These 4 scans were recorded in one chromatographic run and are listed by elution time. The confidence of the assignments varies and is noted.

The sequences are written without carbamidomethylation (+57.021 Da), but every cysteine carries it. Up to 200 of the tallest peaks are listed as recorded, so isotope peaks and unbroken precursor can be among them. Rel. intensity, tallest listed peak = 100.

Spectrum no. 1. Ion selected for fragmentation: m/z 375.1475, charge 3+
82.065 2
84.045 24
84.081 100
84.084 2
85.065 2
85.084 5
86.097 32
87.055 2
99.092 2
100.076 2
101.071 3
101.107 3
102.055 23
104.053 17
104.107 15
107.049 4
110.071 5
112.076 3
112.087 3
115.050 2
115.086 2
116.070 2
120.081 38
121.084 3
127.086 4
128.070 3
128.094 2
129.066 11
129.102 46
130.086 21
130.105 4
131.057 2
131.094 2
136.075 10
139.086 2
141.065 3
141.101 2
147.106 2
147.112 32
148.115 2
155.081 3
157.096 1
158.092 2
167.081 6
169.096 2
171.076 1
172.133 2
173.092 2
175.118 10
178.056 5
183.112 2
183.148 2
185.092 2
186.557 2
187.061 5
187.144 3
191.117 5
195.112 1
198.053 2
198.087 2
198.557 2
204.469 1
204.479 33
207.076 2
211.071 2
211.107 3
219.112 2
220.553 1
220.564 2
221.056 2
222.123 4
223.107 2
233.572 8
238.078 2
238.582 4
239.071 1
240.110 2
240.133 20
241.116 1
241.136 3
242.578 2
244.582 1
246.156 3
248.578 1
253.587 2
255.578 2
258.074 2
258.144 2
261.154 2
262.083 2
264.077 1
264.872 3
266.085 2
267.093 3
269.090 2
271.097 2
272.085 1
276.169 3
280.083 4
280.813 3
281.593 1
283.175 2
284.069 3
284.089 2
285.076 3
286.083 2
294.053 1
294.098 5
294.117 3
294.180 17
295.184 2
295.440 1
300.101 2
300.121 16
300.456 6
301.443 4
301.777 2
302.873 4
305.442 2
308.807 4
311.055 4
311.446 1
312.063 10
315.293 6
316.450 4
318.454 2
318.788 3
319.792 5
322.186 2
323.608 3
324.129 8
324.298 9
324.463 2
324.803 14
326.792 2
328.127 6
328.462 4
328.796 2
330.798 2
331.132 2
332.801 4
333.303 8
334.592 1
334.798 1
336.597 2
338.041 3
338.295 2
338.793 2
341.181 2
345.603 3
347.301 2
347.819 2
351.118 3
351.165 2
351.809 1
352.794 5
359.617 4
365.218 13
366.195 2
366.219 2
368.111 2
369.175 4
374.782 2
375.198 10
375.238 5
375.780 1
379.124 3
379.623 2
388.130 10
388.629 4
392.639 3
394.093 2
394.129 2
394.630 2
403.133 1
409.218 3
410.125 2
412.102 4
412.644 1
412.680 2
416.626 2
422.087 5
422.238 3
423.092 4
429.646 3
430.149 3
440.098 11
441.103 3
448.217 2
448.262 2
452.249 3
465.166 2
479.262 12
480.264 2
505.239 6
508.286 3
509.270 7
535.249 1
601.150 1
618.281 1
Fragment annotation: 147.112 [y1 +K] | 294.180 [y2 +F] | 365.218 [y3 +A] | 183.112 [y3^2] | 452.249 [y4 +S] | 311.055 [b2 +E[Cation:Fe]K] | 440.098 [b3 +E] | 220.553 [b3^2] | 336.597 [b5^2 +MT] | 129.102 [y1-H2O] | 130.086 [y1-NH3] | 276.169 [y2-H2O] | 422.087 [b3-H2O] | 412.102 [a3] | 84.045 [imm E-H2O] | 84.081 [imm K-NH3] | 101.107 [imm K] | 102.055 [imm E] | 104.053 [imm M] | 120.081 [imm F] | 85.084 [imm K-NH3 iso1] | 121.084 [imm F iso1] | 130.105 [y1-H2O iso1] | 148.115 [y1 iso1] | 295.184 [y2 iso1] | 366.219 [y3 iso1] | 441.103 [b3 iso1]
Peptide: EKEMTSAFK and an iron(III) ion in place of three protons (+52.911 Da), position not fixed by the fragments [fairly confident, 90%]

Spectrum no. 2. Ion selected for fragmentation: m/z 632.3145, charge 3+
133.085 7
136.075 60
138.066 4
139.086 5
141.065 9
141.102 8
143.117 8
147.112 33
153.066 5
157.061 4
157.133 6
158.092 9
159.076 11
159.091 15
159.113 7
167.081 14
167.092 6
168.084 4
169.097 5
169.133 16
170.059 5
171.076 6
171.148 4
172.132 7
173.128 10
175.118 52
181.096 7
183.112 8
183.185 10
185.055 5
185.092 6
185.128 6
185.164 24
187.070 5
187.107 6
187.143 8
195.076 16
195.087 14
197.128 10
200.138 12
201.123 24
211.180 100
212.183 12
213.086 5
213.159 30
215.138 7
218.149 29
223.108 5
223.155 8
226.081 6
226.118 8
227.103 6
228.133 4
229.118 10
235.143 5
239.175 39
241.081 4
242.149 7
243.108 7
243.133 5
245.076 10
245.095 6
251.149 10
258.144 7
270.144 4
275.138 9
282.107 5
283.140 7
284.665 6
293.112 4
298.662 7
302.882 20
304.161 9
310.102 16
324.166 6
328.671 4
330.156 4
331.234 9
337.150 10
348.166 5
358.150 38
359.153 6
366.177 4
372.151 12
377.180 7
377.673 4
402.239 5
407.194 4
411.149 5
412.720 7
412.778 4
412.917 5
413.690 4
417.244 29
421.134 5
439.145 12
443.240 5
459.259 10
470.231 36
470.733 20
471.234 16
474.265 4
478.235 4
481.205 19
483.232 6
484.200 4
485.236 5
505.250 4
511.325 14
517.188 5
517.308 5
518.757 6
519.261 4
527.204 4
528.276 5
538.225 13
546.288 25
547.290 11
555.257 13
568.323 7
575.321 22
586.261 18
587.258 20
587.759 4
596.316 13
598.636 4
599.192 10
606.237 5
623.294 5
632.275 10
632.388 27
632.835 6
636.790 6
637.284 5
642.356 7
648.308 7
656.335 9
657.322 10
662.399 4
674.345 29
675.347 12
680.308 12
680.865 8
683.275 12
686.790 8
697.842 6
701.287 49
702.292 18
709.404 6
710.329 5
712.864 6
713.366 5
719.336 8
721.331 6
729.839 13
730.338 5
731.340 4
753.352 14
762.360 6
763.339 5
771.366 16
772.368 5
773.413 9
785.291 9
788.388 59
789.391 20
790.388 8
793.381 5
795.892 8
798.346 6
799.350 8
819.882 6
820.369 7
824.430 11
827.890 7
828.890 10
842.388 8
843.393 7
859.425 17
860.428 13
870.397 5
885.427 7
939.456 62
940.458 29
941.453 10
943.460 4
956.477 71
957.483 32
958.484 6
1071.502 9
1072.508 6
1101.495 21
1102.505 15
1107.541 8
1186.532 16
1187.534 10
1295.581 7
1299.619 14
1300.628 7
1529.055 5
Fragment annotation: 175.118 [y1 +R] | 304.161 [y2 +E] | 417.244 [y3 +I] | 546.288 [y4 +E] | 674.345 [y5 +Q] | 788.388 [y6 +N] | 859.425 [y7 +A] | 956.477 [y8 +P] | 1071.502 [y9 +D] | 1186.532 [y10 +D] | 1299.619 [y11 +L] | 828.890 [y14^2 +YGH] | 239.175 [b2 +[Delta:H(2)C(2)]-IV] | 402.239 [b3 +Y] | 459.259 [b4 +G] | 596.316 [b5 +H] | 298.662 [b5^2] | 709.404 [b6 +L] | 824.430 [b7 +D] | 412.720 [b7^2] | 939.456 [b8 +D] | 470.231 [b8^2] | 518.757 [b9^2 +P] | 1107.541 [b10 +A] | 158.092 [y1-NH3] | 528.276 [y4-H2O] | 656.335 [y5-H2O] | 657.322 [y5-NH3] | 328.671 [y5-H2O^2] | 771.366 [y6-NH3] | 710.329 [y12-NH3^2] | 819.882 [y14-H2O^2] | 820.369 [y14-NH3^2] | 211.180 [a2] | 568.323 [a5] | 141.102 [PA-CO internal] | 167.092 [GH-CO internal] | 169.097 [PA internal] | 185.092 [DP-CO internal] | 195.087 [GH internal] | 201.123 [LD-CO internal] | 213.086 [DP internal] | 215.138 [EI-CO internal] | 223.155 [HL-CO internal] | 229.118 [LD internal] | 243.108 [NQ internal] | 243.133 [EI internal] | 251.149 [HL internal] | 283.140 [PAN internal] | 358.150 [YGH internal] | 366.177 [HLD internal] | 372.151 [NQE internal] | 471.234 [YGHL internal] | 481.205 [HLDD internal] | 485.236 [NQEI internal] | 136.075 [imm Y] | 212.183 [a2 iso1] | 359.153 [YGH internal iso1] | 470.733 [b8^2 iso1] | 519.261 [b9^2 iso1] | 547.290 [y4 iso1] | 675.347 [y5 iso1] | 772.368 [y6-NH3 iso1] | 789.391 [y6 iso1] | 790.388 [y6 iso2] | 860.428 [y7 iso1] | 940.458 [b8 iso1] | 957.483 [y8 iso1] | 958.484 [y8 iso2] | 1072.508 [y9 iso1] | 1187.534 [y10 iso1] | 1300.628 [y11 iso1]
Peptide: [Delta:H(2)C(2)]-IVYGHLDDPANQEIER [fairly confident, 85%]
Monoisotopic mass: 1893.9221 Da | Order not fixed by the main ion series: I1-V2

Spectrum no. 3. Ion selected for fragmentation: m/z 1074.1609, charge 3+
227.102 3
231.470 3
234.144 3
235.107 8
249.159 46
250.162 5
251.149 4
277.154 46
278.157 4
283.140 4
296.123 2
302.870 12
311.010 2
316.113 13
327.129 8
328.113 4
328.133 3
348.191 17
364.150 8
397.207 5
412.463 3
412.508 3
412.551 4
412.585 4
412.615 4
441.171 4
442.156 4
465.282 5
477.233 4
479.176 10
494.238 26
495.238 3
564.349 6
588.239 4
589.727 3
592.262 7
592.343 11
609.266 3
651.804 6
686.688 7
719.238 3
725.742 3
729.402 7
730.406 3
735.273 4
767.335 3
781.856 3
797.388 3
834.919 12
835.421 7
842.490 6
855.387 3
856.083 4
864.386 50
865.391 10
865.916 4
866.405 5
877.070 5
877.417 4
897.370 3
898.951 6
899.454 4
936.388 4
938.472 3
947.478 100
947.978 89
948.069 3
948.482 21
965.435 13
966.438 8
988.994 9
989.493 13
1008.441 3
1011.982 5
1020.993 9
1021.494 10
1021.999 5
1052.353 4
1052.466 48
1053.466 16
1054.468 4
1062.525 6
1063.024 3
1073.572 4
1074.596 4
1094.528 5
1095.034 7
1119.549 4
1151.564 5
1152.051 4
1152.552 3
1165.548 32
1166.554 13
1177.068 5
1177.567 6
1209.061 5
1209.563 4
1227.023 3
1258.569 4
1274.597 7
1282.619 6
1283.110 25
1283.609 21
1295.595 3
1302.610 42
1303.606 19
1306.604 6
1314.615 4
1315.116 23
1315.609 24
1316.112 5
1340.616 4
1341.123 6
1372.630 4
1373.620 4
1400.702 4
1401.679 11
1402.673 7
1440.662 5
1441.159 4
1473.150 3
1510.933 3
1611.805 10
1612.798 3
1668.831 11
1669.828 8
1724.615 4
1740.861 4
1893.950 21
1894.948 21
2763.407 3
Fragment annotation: 494.238 [y4] | 609.266 [y5 +D] | 767.335 [y7 +SA] | 864.386 [y8 +P] | 965.435 [y9 +T] | 1052.466 [y10 +S] | 1165.548 [y11 +L] | 1302.610 [y12 +H] | 651.804 [y12^2] | 1401.679 [y13 +V] | 1611.805 [y15 +PL] | 1668.831 [y16 +G] | 834.919 [y16^2] | 898.951 [y18^2 +GA] | 1893.950 [y19 +P] | 947.478 [y19^2] | 1020.993 [y20^2 +M[Oxidation]] | 1094.528 [y21^2 +F] | 1152.051 [y22^2 +N[Deamidated]] | 1209.061 [y23^2 +N] | 277.154 [b2 +IY] | 348.191 [b3 +A] | 477.233 [b4 +E] | 592.262 [b5 +D] | 1306.604 [b25^2] | 1473.150 [b28^2 +DMS] | 938.472 [y19-H2O^2] | 988.994 [y20-CH4SO^2] | 1011.982 [y20-H2O^2] | 1062.525 [y21-CH4SO^2] | 1177.068 [y23-CH4SO^2] | 249.159 [a2] | 235.107 [YA internal] | 251.149 [HL internal] | 283.140 [PGAG internal] | 316.113 [AED internal] | 327.129 [PDN internal] | 328.113 [DPD internal] | 364.150 [YAE internal] | 442.156 [DPDN internal] | 479.176 [YAED internal] | 250.162 [a2 iso1] | 278.157 [b2 iso1] | 328.133 [PDN internal iso1] | 495.238 [y4 iso1] | 835.421 [y16^2 iso1] | 865.391 [y8 iso1] | 899.454 [y18^2 iso1] | 947.978 [y19^2 iso1] | 948.482 [y19^2 iso2] | 966.438 [y9 iso1] | 989.493 [y20-CH4SO^2 iso1] | 1021.494 [y20^2 iso1] | 1021.999 [y20^2 iso2] | 1053.466 [y10 iso1] | 1054.468 [y10 iso2] | 1063.024 [y21-CH4SO^2 iso1] | 1095.034 [y21^2 iso1] | 1152.552 [y22^2 iso1] | 1166.554 [y11 iso1] | 1177.567 [y23-CH4SO^2 iso1] | 1209.563 [y23^2 iso1] | 1303.606 [y12 iso1] | 1402.673 [y13 iso1] | 1612.798 [y15 iso1] | 1669.828 [y16 iso1] | 1894.948 [y19 iso1]
Peptide: IYAEDPDNN[Deamidated]FM[Oxidation]PGAGPLVHLSTPSADMSTR [tentative, 50%]; or IYAEDPDN[Deamidated]NFM[Oxidation]PGAGPLVHLSTPSADMSTR [tentative, 40%]; or IYAEDPDNNFM[Oxidation]PGAGPLVHLSTPSADMSTR picked at isotope +1 [doubtful, 5%]

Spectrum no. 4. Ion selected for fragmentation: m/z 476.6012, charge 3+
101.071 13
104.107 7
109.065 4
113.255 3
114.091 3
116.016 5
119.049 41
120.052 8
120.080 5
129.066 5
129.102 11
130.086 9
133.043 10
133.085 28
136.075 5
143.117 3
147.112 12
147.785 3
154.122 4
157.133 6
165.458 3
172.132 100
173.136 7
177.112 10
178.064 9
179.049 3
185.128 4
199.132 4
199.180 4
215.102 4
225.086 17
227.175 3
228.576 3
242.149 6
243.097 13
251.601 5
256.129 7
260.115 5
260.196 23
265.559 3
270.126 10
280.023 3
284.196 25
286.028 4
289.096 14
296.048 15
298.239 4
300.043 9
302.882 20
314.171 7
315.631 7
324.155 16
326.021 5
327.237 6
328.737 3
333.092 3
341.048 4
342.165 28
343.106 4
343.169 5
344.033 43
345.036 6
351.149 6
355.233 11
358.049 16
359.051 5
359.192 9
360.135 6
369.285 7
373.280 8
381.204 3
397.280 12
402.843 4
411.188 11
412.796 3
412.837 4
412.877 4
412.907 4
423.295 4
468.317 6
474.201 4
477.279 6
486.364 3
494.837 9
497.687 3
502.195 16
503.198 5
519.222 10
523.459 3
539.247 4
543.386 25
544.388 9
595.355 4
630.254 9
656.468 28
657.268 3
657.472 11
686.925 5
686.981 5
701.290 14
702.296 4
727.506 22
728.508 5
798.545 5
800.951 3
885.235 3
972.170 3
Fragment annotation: 147.112 [y1 +K] | 260.196 [y2 +L] | 373.280 [y3 +I] | 486.364 [y4 +L] | 543.386 [y5 +G] | 656.468 [y6 +L] | 328.737 [y6^2] | 727.506 [y7 +A] | 798.545 [y8 +A] | 243.097 [b2 +[Delta:H(2)C(2)]-ES] | 342.165 [b3 +V] | 502.195 [b4 +C] | 630.254 [b5 +Q] | 701.290 [b6 +A] | 129.102 [y1-H2O] | 130.086 [y1-NH3] | 225.086 [b2-H2O] | 324.155 [b3-H2O] | 215.102 [a2] | 314.171 [a3] | 474.201 [a4] | 242.149 [ALG internal] | 284.196 [LGL internal] | 355.233 [ALGL internal] | 360.135 [CQA internal] | 397.280 [LGLI internal] | 101.071 [imm Q] | 133.043 [imm C(cam)] | 343.169 [b3 iso1] | 503.198 [b4 iso1] | 544.388 [y5 iso1] | 657.472 [y6 iso1] | 702.296 [b6 iso1] | 728.508 [y7 iso1]
Peptide: [Delta:H(2)C(2)]-ESVCQAALGLILK [fairly confident, 90%]
Monoisotopic mass: 1426.7854 Da | Order not fixed by the main ion series: E1-S2

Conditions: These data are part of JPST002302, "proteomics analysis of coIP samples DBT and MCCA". The sample was sourced from Mus musculus. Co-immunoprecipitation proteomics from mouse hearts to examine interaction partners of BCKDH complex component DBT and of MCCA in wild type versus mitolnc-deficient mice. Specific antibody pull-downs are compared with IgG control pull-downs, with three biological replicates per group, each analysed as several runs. Sample conditions: treatment: anti-MCCA antibody pull-down. Peptides were produced with trypsin as the protease. The instrument in this experiment was Q Exactive; ions were fragmented by HCD.